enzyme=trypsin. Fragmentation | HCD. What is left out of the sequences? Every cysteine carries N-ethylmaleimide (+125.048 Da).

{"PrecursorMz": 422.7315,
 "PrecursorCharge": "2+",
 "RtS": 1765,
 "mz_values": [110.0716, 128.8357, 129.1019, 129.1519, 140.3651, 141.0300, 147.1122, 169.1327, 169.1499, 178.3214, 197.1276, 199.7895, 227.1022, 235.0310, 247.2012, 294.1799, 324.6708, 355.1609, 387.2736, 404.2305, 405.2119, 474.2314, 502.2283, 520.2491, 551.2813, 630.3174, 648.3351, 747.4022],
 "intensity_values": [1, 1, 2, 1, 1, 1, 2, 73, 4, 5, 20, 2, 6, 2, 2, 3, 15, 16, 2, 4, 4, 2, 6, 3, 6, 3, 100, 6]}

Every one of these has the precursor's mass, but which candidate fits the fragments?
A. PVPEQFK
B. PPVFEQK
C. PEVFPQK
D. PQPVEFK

Option A, PVPEQFK. Compare the matched b and y ions: 7 for A, 4 for B, 3 for C and 4 for D.

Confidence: 98%
Annotated peaks: 129.10 [y(1)-H2O], 147.11 [y(1)], 169.13 [a(2)], 197.13 [b(2)], 227.10 [int PE], 294.18 [b(3)], 324.67 [y(5)^2+], 355.16 [int PEQ], 404.23 [y(3)-H2O], 405.21 [b(4)-H2O], 502.23 [int PEQF], 551.28 [b(5)], 630.32 [y(5)-H2O], 648.34 [y(5)], 747.40 [y(6)]